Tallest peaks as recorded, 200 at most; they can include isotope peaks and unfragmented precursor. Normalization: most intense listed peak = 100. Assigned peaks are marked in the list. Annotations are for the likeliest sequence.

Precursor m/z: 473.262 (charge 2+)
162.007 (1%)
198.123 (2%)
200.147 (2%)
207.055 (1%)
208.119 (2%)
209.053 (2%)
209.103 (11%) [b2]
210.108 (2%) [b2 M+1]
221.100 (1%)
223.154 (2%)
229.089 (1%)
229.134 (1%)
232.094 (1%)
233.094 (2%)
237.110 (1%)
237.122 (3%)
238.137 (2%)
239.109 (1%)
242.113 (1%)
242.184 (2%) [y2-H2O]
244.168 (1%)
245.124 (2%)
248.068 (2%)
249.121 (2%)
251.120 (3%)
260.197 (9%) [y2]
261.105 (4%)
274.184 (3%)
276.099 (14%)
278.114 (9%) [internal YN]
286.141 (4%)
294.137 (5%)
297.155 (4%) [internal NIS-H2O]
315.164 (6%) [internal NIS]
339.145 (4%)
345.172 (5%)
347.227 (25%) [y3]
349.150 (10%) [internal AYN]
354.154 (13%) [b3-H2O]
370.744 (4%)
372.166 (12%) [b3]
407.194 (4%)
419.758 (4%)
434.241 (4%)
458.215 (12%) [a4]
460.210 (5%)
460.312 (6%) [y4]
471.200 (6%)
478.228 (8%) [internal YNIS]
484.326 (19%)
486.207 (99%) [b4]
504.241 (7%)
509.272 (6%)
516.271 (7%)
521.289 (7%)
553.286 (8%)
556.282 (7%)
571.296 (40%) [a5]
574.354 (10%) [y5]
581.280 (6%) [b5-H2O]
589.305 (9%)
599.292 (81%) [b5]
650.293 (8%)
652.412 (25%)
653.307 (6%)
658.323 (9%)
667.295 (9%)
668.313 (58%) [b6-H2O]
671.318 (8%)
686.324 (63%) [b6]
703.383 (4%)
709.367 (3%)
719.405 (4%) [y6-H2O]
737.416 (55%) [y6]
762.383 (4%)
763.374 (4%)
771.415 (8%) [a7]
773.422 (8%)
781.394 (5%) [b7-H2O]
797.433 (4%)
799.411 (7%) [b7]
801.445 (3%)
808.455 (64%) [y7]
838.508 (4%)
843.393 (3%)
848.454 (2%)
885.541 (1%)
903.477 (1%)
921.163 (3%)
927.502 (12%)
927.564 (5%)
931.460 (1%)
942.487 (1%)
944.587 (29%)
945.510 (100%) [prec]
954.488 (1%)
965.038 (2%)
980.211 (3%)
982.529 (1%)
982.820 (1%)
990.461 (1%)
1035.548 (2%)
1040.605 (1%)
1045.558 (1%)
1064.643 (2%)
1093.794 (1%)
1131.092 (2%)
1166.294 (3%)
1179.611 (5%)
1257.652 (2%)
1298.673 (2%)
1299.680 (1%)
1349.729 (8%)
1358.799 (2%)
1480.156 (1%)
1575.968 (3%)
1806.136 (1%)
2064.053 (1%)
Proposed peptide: HAYNISLK (0.99)
Molecular formula: C43H68N12O12
Calculated monoisotopic mass: 944.5080 Da
Share of listed intensity explained: 66%
Bond coverage: 7 of 7
From protein: Translation initiation factor eIF2B subunit epsilon (Eif2b5, Q8CHW4)
Organism: Mus musculus
Observed mass: 944.509 Da
Order not fixed by the main ion series: none

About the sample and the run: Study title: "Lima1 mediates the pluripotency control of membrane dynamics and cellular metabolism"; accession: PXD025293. Sample organism: Mus musculus. The sample: treatment: proximity-dependent biotinylation of Lima1 interactors; extract: anti-biotin antibody enrichment of biotinylated peptides. Digested with trypsin. Recorded on timsTOF Pro. Multiply charged fragments may be listed at their singly charged m/z, since the data were charge-deconvoluted.